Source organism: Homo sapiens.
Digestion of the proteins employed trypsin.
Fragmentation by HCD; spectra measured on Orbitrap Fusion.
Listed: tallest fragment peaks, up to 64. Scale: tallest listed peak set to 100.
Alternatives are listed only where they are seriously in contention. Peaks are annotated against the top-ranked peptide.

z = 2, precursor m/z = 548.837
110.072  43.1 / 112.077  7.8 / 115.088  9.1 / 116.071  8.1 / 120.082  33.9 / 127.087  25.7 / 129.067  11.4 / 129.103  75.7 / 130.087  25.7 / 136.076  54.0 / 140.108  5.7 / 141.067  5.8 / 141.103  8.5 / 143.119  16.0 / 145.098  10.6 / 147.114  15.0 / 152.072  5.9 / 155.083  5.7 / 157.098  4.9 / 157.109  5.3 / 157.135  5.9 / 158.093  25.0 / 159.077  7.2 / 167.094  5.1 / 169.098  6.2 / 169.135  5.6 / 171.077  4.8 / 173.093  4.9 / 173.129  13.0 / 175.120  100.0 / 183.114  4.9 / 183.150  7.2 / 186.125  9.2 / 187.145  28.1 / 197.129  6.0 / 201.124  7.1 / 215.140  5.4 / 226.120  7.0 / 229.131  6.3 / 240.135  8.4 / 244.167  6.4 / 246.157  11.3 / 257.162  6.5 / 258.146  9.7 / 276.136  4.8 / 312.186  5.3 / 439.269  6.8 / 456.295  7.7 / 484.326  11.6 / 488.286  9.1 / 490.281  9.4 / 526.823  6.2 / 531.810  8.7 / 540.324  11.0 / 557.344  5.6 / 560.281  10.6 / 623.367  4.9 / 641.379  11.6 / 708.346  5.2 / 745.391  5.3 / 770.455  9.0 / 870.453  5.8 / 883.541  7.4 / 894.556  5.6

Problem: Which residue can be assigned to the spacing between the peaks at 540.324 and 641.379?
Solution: Difference 101.055, in line with threonine (T) (residue mass 101.048).

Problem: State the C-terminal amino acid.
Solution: R = arginine.

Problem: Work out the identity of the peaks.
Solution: [(157.11, "y1-18"), (158.09, "y1-17"), (175.12, "y1"), (229.13, "y2-17"), (246.16, "y2"), (312.19, "b5-18^2"), (439.27, "y4-17"), (456.30, "y4"), (540.32, "b4"), (557.34, "y5"), (623.37, "b5-18"), (641.38, "b5"), (770.46, "y7"), (883.54, "y8")]

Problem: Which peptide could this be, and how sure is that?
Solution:
  (+57.02)-RLNVTPLAR (high, 85%)